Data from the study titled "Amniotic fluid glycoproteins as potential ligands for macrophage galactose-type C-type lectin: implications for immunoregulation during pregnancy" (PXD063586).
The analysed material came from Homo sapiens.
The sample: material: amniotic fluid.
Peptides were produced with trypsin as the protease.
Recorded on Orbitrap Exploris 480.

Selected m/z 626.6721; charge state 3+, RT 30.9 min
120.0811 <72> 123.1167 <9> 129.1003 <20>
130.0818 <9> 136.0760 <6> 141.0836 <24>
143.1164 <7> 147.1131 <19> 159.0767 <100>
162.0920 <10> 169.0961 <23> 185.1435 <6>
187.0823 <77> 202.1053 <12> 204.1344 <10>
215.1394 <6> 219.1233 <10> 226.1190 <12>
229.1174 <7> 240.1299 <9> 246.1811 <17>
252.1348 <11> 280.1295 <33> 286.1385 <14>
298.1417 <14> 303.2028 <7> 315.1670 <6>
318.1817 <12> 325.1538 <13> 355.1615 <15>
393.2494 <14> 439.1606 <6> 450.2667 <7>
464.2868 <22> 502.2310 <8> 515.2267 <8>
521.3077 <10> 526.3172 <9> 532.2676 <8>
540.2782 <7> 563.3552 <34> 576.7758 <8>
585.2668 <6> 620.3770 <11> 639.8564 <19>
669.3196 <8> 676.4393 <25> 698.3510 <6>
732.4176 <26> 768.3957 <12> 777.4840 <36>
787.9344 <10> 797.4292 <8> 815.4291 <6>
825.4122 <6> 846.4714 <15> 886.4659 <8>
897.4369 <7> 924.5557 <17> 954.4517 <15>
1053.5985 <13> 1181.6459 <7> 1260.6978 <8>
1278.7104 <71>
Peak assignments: y1 147.1131 | y2 246.1811 | y3 393.2494 | y4 464.2868 | y5 563.3552 | y6 676.4393 | y7 777.4840 | y8 924.5557 | y9 1053.5985 | y10 1181.6459 | y11 1278.7104 | y11(2+) 639.8564 | y12(2+) 732.4176 | y14(2+) 846.4714 | b3 286.1385 | b7 825.4122 | b8 954.4517 | y11-H2O 1260.6978 | y13-H2O(2+) 787.9344 | a2 159.0767 | internal TI 215.1394 | internal PQ 226.1190 | internal VE 229.1174 | internal EK[Carbamidomethyl] 315.1670 | internal VAF 318.1817 | internal PQE 355.1615 | internal PQEF 502.2310 | internal EK[Carbamidomethyl]PQ 540.2782 | imm. F 120.0811
Candidates:
1) DAVEK[Carbamidomethyl]PQEFTIVAFVK: good, 85%
2) something else: speculative, 15%
Modified residues: carbamidomethylation on K5
Theoretical neutral mass: 1876.9935 Da
Mass error: +0.5 ppm
Bond coverage: 14 of 15
Protein match: Apolipoprotein B-100 (APOB, P04114)
Taxon: Homo sapiens
Precursor neutral mass: 1876.994 Da
Order not fixed by the main ion series: D1-A2